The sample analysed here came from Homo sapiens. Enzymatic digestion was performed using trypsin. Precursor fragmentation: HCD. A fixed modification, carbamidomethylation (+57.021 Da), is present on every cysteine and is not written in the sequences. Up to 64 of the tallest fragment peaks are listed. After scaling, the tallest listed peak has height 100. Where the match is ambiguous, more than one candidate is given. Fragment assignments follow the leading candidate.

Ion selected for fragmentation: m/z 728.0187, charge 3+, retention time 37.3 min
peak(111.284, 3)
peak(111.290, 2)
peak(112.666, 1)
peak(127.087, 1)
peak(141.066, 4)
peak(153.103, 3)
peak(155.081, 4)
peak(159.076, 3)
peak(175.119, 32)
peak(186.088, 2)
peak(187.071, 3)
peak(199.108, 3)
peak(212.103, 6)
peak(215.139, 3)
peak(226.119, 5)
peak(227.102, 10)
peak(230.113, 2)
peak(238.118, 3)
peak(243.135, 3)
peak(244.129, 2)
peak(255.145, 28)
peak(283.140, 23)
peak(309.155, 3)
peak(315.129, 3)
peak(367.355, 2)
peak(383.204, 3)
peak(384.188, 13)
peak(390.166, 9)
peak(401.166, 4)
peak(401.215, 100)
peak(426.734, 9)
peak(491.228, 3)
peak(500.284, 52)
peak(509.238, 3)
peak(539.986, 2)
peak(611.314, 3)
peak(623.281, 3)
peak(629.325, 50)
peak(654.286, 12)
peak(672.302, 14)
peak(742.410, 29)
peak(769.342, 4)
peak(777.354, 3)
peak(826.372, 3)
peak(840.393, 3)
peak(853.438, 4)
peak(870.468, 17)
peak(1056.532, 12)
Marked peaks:
127.087 a2
141.066 internal-GT-H2O
155.081 b2
159.076 internal-GT
175.119 y1
186.088 internal-QG
187.071 internal-GE
199.108 internal-PQ(+0.98)-CO
212.103 b3
215.139 internal-LE-CO
226.119 internal-PGA
227.102 internal-PQ(+0.98)
230.113 internal-TQ
243.135 internal-LE
255.145 a4
283.140 b4
315.129 internal-QGE
383.204 y3-H2O
384.188 y3-NH3
390.166 internal-PQ(+0.98)Y
401.215 y3
426.734 y7-H2O++
491.228 b6-H2O
500.284 y4
509.238 b6
611.314 y5-H2O
629.325 y5
654.286 b7-H2O
672.302 b7
742.410 y6
840.393 b9
853.438 y7-NH3
870.468 y7
1056.532 y9
Candidate: GPGAPQ(+0.98)YPAGTQGEQLEVPER
ID confidence: confident, 99%
PTMs: deamidation on Q6
Molecular formula: C94H144N26O34
Precursor error: +0.2 ppm
Matched intensity: 92%
Species: Homo sapiens
Observed mass: 2181.034 Da